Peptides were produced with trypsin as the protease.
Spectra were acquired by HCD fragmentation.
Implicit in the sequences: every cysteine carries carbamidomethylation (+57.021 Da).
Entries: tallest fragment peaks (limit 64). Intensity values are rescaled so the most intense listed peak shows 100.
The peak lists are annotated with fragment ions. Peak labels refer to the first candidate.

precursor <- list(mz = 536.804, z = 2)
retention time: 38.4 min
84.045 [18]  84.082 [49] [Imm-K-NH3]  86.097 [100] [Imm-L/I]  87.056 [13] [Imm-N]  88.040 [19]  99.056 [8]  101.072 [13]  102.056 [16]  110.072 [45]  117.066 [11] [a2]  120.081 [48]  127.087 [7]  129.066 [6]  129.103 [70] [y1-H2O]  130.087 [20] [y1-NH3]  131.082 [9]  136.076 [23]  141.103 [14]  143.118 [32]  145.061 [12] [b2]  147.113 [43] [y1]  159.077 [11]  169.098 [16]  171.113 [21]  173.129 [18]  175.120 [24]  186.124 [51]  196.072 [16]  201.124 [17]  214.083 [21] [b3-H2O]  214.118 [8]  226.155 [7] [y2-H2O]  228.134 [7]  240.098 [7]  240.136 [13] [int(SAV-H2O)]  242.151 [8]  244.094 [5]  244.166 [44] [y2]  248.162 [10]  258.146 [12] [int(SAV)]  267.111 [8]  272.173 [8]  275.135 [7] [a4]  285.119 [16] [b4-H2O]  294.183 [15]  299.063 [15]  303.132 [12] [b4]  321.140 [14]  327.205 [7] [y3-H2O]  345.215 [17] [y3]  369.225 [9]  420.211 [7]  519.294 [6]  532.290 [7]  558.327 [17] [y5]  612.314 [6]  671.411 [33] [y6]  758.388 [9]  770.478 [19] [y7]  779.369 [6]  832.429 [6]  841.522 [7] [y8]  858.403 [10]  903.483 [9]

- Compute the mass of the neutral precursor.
  1071.593 Da, i.e. (m/z − 1.00728) × 2.

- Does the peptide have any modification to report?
  No, there is none to report.

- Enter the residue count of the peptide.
  11 amino acid residues.

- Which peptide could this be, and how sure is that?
  GSSAVLNVTPK
Probability: 0.99
Alternatives: none

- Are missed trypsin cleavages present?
  Missed cleavages: none.

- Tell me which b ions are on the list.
  b2 and b4.

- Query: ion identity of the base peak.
  Assignment for m/z 86.097: Imm-L/I, i.e. the immonium ion of leucine or isoleucine.

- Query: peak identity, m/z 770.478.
  The peak at m/z 770.478 is y7: the last 7 residues (VLNVTPK), charge 1+.